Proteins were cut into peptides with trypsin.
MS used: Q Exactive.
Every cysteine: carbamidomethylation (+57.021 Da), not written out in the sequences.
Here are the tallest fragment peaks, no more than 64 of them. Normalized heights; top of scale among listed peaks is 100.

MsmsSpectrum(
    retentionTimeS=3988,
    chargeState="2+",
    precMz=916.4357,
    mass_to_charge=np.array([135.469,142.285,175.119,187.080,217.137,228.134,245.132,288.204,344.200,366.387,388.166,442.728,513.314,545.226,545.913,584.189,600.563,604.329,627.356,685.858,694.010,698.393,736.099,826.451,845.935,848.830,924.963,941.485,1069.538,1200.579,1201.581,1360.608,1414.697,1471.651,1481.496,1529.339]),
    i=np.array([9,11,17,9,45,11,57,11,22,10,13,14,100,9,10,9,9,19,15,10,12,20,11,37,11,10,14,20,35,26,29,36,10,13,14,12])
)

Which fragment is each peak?
y1 +R: 175.119
y2 +I: 288.204
y4 +PQ: 513.314
y5 +N: 627.356
y6 +A: 698.393
y7 +Q: 826.451
y8 +D: 941.485
y9 +Q: 1069.538
y10 +M: 1200.579
y11 +C: 1360.608
b2 +ML: 245.132
b3 +V: 344.200
y12-NH3: 1471.651
a2: 217.137
int(VQ): 228.134
int(VQC): 388.166
y10 13C: 1201.581

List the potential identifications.
MLVQCMQDQANPQIR, 99%